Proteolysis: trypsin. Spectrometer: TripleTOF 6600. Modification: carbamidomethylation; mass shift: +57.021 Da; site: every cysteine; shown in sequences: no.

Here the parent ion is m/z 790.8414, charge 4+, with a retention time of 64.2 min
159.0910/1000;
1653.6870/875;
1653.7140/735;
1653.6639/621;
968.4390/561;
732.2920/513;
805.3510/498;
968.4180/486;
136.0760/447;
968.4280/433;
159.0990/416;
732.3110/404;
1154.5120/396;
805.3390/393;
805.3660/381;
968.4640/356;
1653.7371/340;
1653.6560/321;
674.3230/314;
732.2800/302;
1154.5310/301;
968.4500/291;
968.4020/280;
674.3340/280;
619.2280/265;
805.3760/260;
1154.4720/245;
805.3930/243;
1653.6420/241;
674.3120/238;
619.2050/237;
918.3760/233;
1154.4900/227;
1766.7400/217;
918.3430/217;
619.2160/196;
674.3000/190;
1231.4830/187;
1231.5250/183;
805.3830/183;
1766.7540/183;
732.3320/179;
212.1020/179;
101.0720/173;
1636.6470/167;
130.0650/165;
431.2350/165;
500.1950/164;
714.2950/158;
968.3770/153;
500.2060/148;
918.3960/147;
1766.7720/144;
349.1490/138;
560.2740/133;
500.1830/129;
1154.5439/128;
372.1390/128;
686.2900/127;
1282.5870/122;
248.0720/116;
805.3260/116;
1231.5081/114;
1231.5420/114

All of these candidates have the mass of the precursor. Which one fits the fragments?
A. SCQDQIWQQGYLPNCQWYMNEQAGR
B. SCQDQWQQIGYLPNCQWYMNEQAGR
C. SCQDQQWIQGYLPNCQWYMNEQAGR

Selected: A, SCQDQIWQQGYLPNCQWYMNEQAGR. b and y ions with a match: 14 for A, 12 for B and 12 for C.

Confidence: 99%
Assigned peaks: 101.0720 immonium Q, 136.0760 immonium Y, 159.0910 immonium W, 248.0720 b2, 349.1490 internal QGY, 431.2350 y4, 500.1950 internal PNCQ, 560.2740 y5, 619.2160 b5, 674.3230 y6, 714.2950 b6-H2O, 732.2920 b6, 805.3660 y7, 918.3760 b7, 968.4280 y8, 1154.5120 y9, 1231.5081 b10, 1282.5870 y10, 1636.6470 y13-NH3, 1653.6870 y13, 1766.7720 y14